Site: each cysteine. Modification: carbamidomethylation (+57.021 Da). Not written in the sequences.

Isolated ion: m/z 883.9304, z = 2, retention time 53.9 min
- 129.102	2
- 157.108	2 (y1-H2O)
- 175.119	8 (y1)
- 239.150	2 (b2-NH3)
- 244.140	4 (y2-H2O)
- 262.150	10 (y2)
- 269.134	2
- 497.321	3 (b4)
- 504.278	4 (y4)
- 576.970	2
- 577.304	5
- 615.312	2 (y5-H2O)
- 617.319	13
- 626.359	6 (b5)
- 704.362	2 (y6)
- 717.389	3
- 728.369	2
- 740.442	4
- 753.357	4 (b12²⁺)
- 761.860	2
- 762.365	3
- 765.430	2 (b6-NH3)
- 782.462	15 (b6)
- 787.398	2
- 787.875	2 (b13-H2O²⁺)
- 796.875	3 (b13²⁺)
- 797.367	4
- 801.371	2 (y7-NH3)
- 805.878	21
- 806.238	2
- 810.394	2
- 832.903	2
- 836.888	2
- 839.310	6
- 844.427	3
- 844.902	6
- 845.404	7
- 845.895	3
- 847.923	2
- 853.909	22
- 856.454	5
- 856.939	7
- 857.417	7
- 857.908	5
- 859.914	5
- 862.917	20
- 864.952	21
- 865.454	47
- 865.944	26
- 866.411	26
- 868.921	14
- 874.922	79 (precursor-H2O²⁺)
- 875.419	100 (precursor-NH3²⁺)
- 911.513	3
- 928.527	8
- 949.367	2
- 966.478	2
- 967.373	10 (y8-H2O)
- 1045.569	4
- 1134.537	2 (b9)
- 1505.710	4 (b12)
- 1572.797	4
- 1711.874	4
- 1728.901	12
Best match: VRQLERENAELESR plus a potassium ion in place of a proton (+37.956 Da), site not determined
Match confidence: 90%
From protein: Keratin, type I cuticular Ha6 (KRT36, O76013)
Residues: 111-124
Organism: Homo sapiens
Observed mass: 1765.846 Da

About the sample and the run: The study covers Homo sapiens and Mus musculus. Protein digestion was performed with trypsin. Measured on Q Exactive.